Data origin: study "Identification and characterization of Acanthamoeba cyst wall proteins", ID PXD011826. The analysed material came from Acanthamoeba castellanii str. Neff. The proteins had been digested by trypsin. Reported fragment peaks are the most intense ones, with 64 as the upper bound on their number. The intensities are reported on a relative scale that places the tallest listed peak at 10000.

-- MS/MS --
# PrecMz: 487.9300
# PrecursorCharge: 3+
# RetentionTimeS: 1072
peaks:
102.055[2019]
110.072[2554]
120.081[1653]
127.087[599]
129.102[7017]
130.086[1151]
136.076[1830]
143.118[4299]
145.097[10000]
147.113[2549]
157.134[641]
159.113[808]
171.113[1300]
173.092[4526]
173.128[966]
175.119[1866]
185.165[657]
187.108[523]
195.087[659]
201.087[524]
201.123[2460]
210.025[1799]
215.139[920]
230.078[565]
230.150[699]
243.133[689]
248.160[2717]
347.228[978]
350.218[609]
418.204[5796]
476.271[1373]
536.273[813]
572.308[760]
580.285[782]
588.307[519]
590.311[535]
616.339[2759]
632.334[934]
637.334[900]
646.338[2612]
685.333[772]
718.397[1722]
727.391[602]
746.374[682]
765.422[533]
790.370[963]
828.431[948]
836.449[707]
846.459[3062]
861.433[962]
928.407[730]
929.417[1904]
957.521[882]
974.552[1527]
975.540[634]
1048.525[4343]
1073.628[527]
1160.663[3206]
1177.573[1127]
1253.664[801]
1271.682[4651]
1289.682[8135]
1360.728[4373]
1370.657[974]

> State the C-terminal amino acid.
Residue: lysine (K).

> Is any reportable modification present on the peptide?
No.

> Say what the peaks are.
102.055 -> Imm-E, 129.102 -> y1-H2O, 130.086 -> y1-NH3, 145.097 -> a2, 147.113 -> y1, 159.113 -> int. SV-CO, 173.092 -> b2, 173.128 -> int. VT-CO, 187.108 -> int. SV, 201.087 -> int. AE, 201.123 -> int. VT, 215.139 -> int. EI-CO, 230.150 -> y2-H2O, 243.133 -> int. EI, 248.160 -> y2, 347.228 -> y3, 476.271 -> y4, 572.308 -> y10-NH3^2, 616.339 -> b6, 718.397 -> y6, 846.459 -> y7, 957.521 -> y8-NH3, 974.552 -> y8, 1073.628 -> y9, 1160.663 -> y10, 1271.682 -> y11-H2O, 1289.682 -> y11, 1360.728 -> y12

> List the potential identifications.
TAESVKQEIEVTK, 0.99

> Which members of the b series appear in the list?
b2 and b6.

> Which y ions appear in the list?
y1, y2, y3, y4, y6, y7, y8, y9, y10, y11 and y12.